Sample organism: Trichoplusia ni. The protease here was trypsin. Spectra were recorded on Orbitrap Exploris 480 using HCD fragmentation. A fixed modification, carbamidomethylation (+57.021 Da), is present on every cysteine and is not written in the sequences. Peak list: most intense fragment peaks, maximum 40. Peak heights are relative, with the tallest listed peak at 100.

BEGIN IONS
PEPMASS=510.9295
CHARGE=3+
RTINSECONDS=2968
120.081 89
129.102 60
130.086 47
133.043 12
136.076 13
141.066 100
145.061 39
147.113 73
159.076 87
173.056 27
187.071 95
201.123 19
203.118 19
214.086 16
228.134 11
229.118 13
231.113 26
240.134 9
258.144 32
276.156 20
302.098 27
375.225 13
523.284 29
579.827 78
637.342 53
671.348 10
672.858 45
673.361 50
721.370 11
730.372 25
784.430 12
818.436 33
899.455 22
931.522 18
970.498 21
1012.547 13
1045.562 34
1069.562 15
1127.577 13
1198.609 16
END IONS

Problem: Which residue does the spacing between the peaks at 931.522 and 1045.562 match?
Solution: The match is asparagine (N): gap 114.040, residue mass 114.043.

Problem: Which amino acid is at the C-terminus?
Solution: K (lysine).

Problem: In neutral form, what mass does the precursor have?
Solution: Using (m/z − 1.00728) × 3, the mass is 1529.767 Da.

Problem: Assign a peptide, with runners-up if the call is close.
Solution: ADADLNLSRAEVEK - 99%

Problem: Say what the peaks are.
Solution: 129.102 y1-H2O, 130.086 y1-NH3, 147.113 y1, 159.076 a2, 187.071 b2, 201.123 int LS, 228.134 int LN, 229.118 int DL, 258.144 y2-H2O, 276.156 y2, 302.098 int DAD, 375.225 y3, 523.284 y9++, 579.827 y10++, 637.342 y11++, 672.858 y12++, 673.361 y12++ M+1, 721.370 y13-H2O++, 730.372 y13++, 818.436 y7, 931.522 y8, 1045.562 y9

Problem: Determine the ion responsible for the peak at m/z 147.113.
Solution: m/z 147.113 is assigned as y1, that is, the last residue (K), charge 1+.

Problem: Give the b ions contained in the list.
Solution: b2.